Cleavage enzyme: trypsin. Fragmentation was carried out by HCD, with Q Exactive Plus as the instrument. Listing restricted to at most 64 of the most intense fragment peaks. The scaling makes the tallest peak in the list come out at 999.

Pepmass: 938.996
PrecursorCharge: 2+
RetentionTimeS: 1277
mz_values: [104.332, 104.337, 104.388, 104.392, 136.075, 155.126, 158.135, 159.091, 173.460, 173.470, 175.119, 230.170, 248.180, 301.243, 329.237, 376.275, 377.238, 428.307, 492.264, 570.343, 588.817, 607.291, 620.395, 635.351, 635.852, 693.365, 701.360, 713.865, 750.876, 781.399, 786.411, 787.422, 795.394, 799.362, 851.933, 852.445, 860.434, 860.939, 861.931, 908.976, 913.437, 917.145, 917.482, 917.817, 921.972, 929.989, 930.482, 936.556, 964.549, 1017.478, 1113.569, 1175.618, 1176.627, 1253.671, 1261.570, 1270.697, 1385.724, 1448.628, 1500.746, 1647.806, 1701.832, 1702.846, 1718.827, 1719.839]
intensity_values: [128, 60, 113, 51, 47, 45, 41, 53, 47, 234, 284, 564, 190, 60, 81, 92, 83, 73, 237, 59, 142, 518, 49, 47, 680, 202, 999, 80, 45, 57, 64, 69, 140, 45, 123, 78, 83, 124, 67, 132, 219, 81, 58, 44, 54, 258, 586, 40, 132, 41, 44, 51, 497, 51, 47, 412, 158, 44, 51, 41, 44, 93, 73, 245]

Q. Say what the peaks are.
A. 136.08 is Y immonium, 175.12 is y1, 230.17 is whole tag, 377.24 is b1, 492.26 is b2, 570.34 is int. DK(tmt)P, 588.82 is b6(2+), 607.29 is b3, 635.85 is y8(2+), 693.37 is y9(2+), 701.36 is y5, 713.87 is b8(2+), 750.88 is y10(2+), 795.39 is b9(2+), 799.36 is y6-NH3, 851.93 is b10(2+), 913.44 is y7, 929.99 is precursor-H2O(2+), 930.48 is precursor-NH3(2+), 936.56 is a4, 964.55 is b4, 1176.63 is b6, 1253.67 is y8-NH3, 1270.70 is y8, 1385.72 is y9, 1500.75 is y10

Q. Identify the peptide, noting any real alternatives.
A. (tmt)-FDDK(tmt)PDYSYLR, probability 99%

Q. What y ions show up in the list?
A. y1, y5, y7, y8, y9 and y10.

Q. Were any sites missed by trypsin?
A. It has none.